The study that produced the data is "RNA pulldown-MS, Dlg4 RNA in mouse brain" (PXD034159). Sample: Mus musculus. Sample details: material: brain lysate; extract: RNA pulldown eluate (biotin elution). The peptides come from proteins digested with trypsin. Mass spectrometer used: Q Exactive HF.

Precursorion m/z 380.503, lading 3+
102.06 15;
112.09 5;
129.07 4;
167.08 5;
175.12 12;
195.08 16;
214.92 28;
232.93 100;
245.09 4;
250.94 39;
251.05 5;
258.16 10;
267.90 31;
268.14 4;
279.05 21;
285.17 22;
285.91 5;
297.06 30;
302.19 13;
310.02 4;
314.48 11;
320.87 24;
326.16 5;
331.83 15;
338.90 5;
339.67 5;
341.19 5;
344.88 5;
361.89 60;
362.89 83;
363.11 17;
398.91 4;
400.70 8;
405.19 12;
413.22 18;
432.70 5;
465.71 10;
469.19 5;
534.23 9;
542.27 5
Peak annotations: {"175.12": "y1 +R", "469.19": "y3 +M(+15.99)M(+15.99)", "285.17": "b2 +RQ", "413.22": "b3 +Q", "542.27": "b4 +E", "258.16": "y2-CH4SO", "405.19": "y3-CH4SO", "534.23": "y4-CH4SO", "268.14": "b2-NH3", "102.06": "imm. E", "112.09": "imm. R-NH3"}
What it could be:
  RQQEEM(+15.99)M(+15.99)R | 90%
Elemental formula: C42H74N16O17S2
Theoretical neutral mass: 1138.4859 Da
Explained intensity: 17%
Bonds covered: 5 of 7
Protein's organism: Mus musculus
Observed mass: 1138.487 Da